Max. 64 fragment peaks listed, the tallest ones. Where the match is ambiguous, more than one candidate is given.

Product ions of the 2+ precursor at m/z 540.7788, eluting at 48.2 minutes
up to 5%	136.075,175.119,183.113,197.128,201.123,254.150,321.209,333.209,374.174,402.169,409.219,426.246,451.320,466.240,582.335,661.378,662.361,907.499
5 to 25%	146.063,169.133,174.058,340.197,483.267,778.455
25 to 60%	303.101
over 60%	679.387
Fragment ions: 175.119 y(1) +R, 426.246 y(4) +PGP, 483.267 y(5) +G, 582.335 y(6) +V, 679.387 y(7) +P, 340.197 y(7)++, 778.455 y(8) +V, 907.499 y(9) +E, 174.058 b(1) +[+42.0106]-M, 303.101 b(2) +E, 402.169 b(3) +V, 409.219 y(4)-NH3, 466.240 y(5)-NH3, 662.361 y(7)-NH3, 146.063 a(1), 374.174 a(3), 169.133 internal VP-CO, 197.128 internal VP, 254.150 internal PVG
Suggested sequence: [+42.0106]-MEVPVGPGPR
Match probability: 99%
PTMs: acetylation on the N-terminus
Chemical formula: C47H77N13O14S
Monoisotopic mass: 1079.5434 Da
Protein: Protein DENND6B (Dennd6b, Q9D9V7)
Species: Mus musculus
Measured neutral mass: 1079.543 Da
Order not shown by the fragments: P7-P9

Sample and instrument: Species of origin: Mus musculus. Recorded for this sample: extract: streptavidin-enriched biotinylated proteins; fraction: fraction 2. Digest: trypsin. Fragmentation: HCD.